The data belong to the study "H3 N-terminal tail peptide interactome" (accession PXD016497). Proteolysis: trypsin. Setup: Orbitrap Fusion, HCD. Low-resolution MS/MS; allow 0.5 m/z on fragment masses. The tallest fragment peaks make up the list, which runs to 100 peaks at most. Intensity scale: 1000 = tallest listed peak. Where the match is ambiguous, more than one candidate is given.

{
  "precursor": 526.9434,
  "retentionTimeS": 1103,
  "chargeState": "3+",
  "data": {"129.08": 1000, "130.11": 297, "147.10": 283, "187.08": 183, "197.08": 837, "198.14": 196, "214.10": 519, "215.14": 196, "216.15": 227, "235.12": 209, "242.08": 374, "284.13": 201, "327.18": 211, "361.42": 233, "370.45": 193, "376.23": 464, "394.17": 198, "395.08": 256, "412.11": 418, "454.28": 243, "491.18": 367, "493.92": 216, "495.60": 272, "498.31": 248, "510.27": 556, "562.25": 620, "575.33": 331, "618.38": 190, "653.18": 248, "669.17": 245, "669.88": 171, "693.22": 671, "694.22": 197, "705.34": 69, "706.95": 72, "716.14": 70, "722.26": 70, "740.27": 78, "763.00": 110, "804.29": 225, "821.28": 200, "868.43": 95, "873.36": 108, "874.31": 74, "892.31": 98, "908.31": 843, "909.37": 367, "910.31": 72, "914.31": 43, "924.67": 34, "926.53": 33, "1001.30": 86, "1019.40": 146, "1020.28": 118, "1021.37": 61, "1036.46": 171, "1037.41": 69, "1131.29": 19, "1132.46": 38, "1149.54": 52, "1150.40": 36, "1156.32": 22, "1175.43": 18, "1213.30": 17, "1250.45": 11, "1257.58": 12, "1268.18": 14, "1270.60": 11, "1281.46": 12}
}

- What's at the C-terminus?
  Lysine, symbol K.

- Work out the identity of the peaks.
  y1 +K 147.10
y3 +TK 376.23
y4 +D 491.18
y5 +A 562.25
y6 +M 693.22
y7 +Q 821.28
y8 +S 908.31
y9 +Q 1036.46
y10 +L 1149.54
y10(2+) 575.33
y12(2+) +ST 669.17
b2 +QI 242.08
y1-H2O 129.08
y7-NH3 804.29
y9-NH3 1019.40
y10-NH3 1132.46
b4-H2O 412.11
b7-H2O 740.27
b8-H2O 868.43
a2 214.10
b12(2+) or b6-H2O 653.18
y6 13C 694.22
y8 13C 909.37
y9-NH3 13C 1020.28
y9 13C 1037.41
y10 13C 1150.40

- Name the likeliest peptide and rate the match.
  #1 QISTLQSQMADTKK [0.98]